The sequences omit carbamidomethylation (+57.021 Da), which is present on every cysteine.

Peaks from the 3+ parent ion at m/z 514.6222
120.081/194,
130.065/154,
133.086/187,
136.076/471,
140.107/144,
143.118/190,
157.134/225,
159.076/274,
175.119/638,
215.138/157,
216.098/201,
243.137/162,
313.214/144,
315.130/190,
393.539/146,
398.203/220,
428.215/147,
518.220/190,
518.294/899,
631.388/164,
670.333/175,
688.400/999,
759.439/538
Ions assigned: 175.119 is y1 +R, 518.294 is y4 +TLE, 688.400 is y6 +GL, 759.439 is y7 +A, 315.130 is b3 +DAQ, 428.215 is b4 +L, 159.076 is a2, 215.138 is LT internal, 243.137 is LE internal
Suggested sequence: DAQLLEIAGLTLER
Conf.: 0.99
PTMs: none
Elemental formula: C67H116N18O23
Share of listed intensity explained: 59%
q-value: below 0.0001
Source protein: Transcriptional regulator, MarR family (Pden_3047, A1B6I4)
Position in protein: 35-48
Taxon: Paracoccus denitrificans
Stretches of unproven order: D1-Q3, L5-I7, G9-L10, T11-E13

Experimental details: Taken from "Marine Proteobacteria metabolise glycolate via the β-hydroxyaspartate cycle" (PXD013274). The sample was sourced from Paracoccus denitrificans PD1222. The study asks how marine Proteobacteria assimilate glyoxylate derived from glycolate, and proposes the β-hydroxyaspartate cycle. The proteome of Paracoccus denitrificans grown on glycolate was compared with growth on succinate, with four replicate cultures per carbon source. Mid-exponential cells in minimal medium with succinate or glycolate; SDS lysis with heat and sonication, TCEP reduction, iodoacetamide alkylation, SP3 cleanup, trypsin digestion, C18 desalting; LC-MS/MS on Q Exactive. The protein sample was treated with trypsin for digestion. Spectra were acquired on Q Exactive.